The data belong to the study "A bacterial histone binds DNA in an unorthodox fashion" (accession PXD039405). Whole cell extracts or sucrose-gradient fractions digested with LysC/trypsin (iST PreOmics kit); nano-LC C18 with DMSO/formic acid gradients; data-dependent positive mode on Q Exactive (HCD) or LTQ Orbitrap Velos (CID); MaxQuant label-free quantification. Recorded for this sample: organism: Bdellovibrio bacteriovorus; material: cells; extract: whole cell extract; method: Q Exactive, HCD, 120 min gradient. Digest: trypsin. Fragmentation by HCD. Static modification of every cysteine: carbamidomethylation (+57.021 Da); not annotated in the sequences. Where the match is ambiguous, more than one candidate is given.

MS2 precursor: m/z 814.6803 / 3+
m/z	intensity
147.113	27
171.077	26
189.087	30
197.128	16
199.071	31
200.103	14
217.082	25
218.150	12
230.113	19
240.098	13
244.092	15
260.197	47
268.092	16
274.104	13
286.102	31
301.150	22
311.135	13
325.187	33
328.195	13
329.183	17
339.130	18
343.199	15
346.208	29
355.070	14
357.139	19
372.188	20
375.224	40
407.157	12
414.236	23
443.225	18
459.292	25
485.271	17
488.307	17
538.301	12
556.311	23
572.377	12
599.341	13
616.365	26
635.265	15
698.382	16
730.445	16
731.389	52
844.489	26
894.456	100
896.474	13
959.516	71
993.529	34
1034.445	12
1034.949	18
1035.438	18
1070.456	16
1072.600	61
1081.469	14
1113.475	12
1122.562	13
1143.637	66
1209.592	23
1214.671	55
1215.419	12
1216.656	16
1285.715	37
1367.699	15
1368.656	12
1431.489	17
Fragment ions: 147.113 [y1], 260.197 [y2], 375.224 [y3], 488.307 [y4], 616.365 [y5], 731.389 [y6], 894.456 [y7], 993.529 [y8], 1122.562 [y9], 1209.592 [y10], 1034.445 [y18++], 1113.475 [y20++], 217.082 [b2], 599.341 [y5-NH3], 199.071 [b2-H2O], 286.102 [b3-H2O], 357.139 [b4-H2O], 1215.419 [b12-H2O], 1431.489 [b14-H2O], 189.087 [a2], 274.104 [internal SAD], 407.157 [internal YDQ], 1034.949 [y18++ isotope]
Potential peptides:
1) ESSADDEGHM(+15.99)GTSEVYDQIDLK [0.99]
Modifications: oxidation on M10 | Elemental formula: C99H152N26O44S | Precursor error: +0.6 ppm | Intensity explained: 40% | Backbone bonds with an ion: 12 of 21 | Protein match: Zn-dependent protease (B9G79_13770, A0A1Z3NAS2) | Position in protein: 185-206 | Organism: Bdellovibrio bacteriovorus | Stretches of unproven order: E1-S2, S3-A4, D5-T12